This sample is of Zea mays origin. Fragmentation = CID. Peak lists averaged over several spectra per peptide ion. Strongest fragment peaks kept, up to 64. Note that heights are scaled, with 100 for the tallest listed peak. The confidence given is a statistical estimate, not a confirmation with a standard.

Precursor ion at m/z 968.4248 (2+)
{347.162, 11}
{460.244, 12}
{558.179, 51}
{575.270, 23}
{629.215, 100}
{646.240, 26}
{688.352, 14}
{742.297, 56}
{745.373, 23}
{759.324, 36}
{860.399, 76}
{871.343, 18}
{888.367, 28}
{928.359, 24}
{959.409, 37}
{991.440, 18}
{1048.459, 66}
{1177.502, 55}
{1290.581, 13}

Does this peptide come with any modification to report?
Yes (deamidation on N11).

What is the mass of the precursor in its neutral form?
(m/z − 1.00728) × 2 = 1934.835 Da.

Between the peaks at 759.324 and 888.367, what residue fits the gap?
They sit 129.043 apart, and that matches glutamate (E) (residue mass 129.043).

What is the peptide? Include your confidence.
{"QAMEDAIEGMN(+0.98)GLDLDGR": "99%"}

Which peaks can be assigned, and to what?
347.162 is y3; 460.244 is y4; 558.179 is b5-NH3; 575.270 is y5; 629.215 is b6-NH3; 646.240 is b6; 688.352 is y6; 742.297 is b7-NH3; 745.373 is y7; 759.324 is b7; 860.399 is y8; 871.343 is b8-NH3; 888.367 is b8; 928.359 is b9-NH3; 959.409 is prec-H2O 2+; 991.440 is y9; 1048.459 is y10; 1177.502 is y11; 1290.581 is y12

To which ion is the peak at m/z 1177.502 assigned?
The ion y11 accounts for m/z 1177.502: the last 11 residues (EGMNGLDLDGR), charge 1+.